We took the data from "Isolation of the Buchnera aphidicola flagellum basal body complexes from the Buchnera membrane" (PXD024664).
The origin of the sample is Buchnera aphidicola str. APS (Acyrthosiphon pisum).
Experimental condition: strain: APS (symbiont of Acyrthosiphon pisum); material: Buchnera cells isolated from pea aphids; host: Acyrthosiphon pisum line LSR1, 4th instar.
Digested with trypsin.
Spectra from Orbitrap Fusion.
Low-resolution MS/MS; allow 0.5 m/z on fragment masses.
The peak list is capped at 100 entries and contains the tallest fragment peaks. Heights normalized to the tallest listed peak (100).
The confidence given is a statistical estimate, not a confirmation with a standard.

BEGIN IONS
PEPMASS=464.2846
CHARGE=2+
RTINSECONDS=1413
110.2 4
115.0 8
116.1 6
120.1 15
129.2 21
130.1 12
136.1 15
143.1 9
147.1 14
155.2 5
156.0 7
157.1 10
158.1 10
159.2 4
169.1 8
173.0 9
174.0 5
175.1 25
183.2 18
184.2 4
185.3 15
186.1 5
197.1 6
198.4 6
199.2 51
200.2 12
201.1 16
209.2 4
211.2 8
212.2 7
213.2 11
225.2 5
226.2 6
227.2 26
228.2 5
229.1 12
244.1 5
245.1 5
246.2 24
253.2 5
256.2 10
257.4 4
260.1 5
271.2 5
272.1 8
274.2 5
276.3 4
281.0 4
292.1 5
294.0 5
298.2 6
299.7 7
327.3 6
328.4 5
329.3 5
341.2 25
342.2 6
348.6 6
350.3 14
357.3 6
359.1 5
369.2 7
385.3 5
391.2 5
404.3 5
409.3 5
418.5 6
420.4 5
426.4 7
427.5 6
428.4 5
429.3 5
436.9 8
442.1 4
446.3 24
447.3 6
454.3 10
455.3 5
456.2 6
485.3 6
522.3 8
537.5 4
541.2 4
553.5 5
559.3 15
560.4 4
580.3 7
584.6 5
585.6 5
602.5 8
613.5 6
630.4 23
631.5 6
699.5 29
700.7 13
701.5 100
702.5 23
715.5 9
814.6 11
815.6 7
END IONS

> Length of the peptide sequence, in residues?
A total of 9 residues.

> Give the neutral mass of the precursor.
Applying (m/z − 1.00728) × 2 yields 926.555 Da.

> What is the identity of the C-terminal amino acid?
That is arginine (R).

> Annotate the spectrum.
175.1 y1 +R; 246.2 y2 +A; 446.3 y4 +AE; 559.3 y5 +I; 630.4 y6 +A; 701.5 y7 +A; 814.6 y8 +I; 227.2 b2 +II; 298.2 b3 +A; 369.2 b4 +A; 157.1 y1-H2O; 158.1 y1-NH3; 429.3 y4-NH3; 209.2 b2-H2O; 199.2 a2; 447.3 y4 13C; 560.4 y5 13C; 631.5 y6 13C; 702.5 y7 13C; 815.6 y8 13C

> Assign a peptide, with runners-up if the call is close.
IIAAIAEAR (prob. 0.99)

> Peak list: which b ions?
b2, b3 and b4.

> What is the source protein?
Transcription elongation factor GreA (greA, P57464), residues 30 to 38.

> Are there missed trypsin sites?
No missed cleavages.

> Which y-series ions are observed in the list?
y1, y2, y4, y5, y6, y7 and y8.